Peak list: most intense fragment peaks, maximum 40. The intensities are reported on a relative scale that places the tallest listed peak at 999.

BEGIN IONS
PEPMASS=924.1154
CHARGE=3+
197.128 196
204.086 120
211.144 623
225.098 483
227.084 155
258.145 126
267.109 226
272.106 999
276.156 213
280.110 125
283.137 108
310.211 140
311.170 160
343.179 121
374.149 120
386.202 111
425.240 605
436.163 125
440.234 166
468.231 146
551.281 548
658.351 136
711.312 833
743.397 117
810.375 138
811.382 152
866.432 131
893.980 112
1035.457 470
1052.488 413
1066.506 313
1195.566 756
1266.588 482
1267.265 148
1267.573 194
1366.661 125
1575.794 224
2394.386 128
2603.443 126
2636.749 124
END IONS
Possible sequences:
  C[+39.9949]KPVNTFVHEPLVDVQNVC[+57.0215]FQEK, probability 0.40
Measured neutral mass: 2769.324 Da
Annotation:
ion	m/z
PV internal	197.128
PL internal	211.144
y2-H2O+	258.145
HE internal	267.109
b2+	272.106
y2+	276.156
PLV internal	310.211
PVN internal	311.170
NVC[+57.0215] internal	374.149
y3-H2O+	386.202
PLVD internal	425.240
a4+	440.234
b4+	468.231
y4+	551.281
y5+	711.312
y6+	810.375
y8-NH3+	1035.457
y8+	1052.488
b9+	1066.506
b10+	1195.566
y10+	1266.588
y13+	1575.794

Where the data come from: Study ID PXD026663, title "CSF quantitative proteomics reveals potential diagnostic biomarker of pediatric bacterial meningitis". Species of origin: Homo sapiens. Conditions of this sample: material: cerebrospinal fluid. Digest: trypsin. Run on Q Exactive. Fragment peaks have been charge-reduced to 1+ wherever their charge could be determined.